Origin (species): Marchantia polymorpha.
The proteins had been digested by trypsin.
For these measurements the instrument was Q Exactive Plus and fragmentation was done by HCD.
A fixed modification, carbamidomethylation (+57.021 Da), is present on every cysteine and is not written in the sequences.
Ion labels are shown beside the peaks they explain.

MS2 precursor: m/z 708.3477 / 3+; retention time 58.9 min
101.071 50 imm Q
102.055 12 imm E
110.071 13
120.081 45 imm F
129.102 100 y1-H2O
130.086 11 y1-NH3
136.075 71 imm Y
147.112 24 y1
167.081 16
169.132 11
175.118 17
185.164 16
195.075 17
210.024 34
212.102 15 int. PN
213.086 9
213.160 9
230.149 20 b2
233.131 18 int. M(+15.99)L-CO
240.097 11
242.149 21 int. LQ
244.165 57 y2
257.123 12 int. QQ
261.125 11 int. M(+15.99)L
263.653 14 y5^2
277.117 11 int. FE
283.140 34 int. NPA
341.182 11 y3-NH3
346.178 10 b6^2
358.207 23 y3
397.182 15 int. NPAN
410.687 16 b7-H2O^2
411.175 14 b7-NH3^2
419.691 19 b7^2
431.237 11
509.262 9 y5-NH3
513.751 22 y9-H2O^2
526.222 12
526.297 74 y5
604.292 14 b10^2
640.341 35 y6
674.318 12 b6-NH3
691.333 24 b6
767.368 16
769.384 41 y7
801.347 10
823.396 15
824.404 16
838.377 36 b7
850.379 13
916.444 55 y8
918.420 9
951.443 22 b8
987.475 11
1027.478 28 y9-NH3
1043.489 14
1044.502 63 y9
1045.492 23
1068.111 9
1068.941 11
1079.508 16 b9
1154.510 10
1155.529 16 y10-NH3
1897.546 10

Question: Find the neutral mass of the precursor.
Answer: A neutral mass of 2122.021 Da follows from (m/z − 1.00728) × 3.

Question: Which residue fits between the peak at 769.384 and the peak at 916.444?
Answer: A gap of 147.060 fits phenylalanine (F), residue mass 147.068.

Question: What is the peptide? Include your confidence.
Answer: KTPNSYM(+15.99)LQQFENPANPK
Assignment confidence: 99%

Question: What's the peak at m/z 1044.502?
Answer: mz=1044.502; ion=y9; description=the last 9 residues (QFENPANPK), charge 1+

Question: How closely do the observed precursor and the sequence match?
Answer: The deviation from the calculated m/z of 708.3457 is +2.8 ppm.